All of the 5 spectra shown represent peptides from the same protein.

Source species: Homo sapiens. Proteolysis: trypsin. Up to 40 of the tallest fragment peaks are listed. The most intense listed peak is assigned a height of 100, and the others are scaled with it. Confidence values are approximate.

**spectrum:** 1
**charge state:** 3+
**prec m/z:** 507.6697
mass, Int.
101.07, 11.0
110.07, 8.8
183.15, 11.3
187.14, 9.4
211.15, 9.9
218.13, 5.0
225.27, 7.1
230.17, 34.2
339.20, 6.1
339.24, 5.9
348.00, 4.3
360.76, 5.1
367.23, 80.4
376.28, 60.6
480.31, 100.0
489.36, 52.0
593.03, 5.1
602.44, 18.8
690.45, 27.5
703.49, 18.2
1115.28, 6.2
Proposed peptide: [TMT6plex]-HIPLQTLLK[TMT6plex]
Confidence: 99%
Also possible: none in contention
Identified fragments: y1 376.28, y2 489.36, y3 602.44, y4 703.49, b1 367.23, b2 480.31, b4 690.45, a1 339.24, internal IP-CO 183.15, internal IP 211.15, Q immonium 101.07, H immonium 110.07, cleaved tag 230.17

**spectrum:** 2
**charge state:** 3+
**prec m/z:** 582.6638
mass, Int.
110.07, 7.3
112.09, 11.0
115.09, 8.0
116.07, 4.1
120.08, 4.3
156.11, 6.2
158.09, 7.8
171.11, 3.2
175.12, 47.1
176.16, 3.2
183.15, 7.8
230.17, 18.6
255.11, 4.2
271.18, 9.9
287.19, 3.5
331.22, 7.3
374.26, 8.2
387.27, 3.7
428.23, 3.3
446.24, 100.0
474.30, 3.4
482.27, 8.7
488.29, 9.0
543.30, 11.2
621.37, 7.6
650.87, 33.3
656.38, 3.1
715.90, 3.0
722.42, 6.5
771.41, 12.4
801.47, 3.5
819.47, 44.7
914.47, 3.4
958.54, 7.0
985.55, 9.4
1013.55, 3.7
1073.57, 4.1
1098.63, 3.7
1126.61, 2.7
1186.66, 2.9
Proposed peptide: [TMT6plex]-TDPLDRPTFSVLR
Confidence: 99%
Also possible: none in contention
Identified fragments: y1 175.12, y3 387.27, y4 474.30, y5 621.37, y6 722.42, y7 819.47, y8 2+ 488.29, y11 2+ 650.87, b1 331.22, b2 446.24, b3 543.30, b4 656.38, b5 771.41, y1-NH3 158.09, y2-NH3 271.18, y7-H2O 801.47, y8-NH3 958.54, y9-NH3 1073.57, y10-NH3 1186.66, b2-H2O 428.23, internal PLDR 482.27, R-NH3 immonium 112.09, F immonium 120.08, cleaved tag 230.17

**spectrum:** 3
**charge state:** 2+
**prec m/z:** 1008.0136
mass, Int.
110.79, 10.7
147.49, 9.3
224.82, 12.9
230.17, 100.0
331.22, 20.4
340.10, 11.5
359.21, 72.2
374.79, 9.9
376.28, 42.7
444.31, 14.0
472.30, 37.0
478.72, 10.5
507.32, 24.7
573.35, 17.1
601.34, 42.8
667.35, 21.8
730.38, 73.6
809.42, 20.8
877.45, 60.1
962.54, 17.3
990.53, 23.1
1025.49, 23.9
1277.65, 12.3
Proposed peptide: [TMT6plex]-EIEEFLSEAAC[Carbamidomethyl]MK[TMT6plex]
Confidence: 99%
Also possible: none in contention
Identified fragments: y1 376.28, y2 507.32, y3 667.35, y5 809.42, y7 1025.49, b1 359.21, b2 472.30, b3 601.34, b4 730.38, b5 877.45, b6 990.53, b9 1277.65, a1 331.22, a2 444.31, a3 573.35, a6 962.54, cleaved tag 230.17

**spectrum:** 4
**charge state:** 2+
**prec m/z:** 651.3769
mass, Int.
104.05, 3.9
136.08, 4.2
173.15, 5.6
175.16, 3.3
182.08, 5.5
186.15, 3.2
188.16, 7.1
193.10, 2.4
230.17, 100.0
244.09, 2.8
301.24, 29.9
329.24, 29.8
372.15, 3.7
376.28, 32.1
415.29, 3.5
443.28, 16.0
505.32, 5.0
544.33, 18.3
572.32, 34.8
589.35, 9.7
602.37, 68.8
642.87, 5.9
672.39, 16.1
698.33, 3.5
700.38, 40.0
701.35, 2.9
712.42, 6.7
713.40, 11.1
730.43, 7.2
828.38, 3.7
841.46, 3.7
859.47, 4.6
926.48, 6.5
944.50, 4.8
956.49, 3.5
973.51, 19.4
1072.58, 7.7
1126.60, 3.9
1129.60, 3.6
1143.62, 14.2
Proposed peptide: [TMT6plex]-VNEQPEK[TMT6plex]
Confidence: 99%
Also possible: none in contention
Identified fragments: y1 376.28, y2 505.32, y3 602.37, y4 730.43, y5 859.47, y6 973.51, b1 329.24, b2 443.28, b3 572.32, b4 700.38, b6 926.48, y4-H2O 712.42, y4-NH3 713.40, y5-H2O 841.46, y6-NH3 956.49, a1 301.24, a2 415.29, a3 544.33, a4 672.39, precursor-NH3 2+ 642.87, internal NE 244.09, internal NEQ 372.15, cleaved tag 230.17

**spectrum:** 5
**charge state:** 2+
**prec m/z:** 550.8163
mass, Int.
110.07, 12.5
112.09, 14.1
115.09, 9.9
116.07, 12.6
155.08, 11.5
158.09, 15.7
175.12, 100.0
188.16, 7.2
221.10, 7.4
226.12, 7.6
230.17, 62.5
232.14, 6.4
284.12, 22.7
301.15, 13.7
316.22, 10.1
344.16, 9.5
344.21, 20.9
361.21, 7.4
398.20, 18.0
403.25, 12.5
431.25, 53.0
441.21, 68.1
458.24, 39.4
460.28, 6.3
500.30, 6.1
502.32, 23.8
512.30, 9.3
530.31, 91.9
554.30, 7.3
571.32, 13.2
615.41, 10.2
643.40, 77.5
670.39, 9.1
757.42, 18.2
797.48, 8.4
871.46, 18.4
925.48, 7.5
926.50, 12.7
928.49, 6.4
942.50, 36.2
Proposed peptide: [TMT6plex]-NSVLPGER
Confidence: 99%
Also possible: none in contention
Identified fragments: y1 175.12, y4 458.24, y5 571.32, y6 670.39, y7 757.42, b1 344.21, b2 431.25, b3 530.31, b4 643.40, b6 797.48, y1-NH3 158.09, y3-NH3 344.16, y4-NH3 441.21, y5-NH3 554.30, b3-H2O 512.30, a1 316.22, a2 403.25, a3 502.32, internal PG 155.08, internal PGE 284.12, R-NH3 immonium 112.09, cleaved tag 230.17

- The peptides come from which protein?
  Tyrosine-protein kinase Mer (MERTK, Q12866).

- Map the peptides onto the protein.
  VNEQPEK (238-244), EIEEFLSEAACMK (630-642), HIPLQTLLK (694-702), TDPLDRPTFSVLR (839-851), NSVLPGER (954-961).

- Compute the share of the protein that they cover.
  The peptides cover 50 of the 999 residues, i.e. 5%.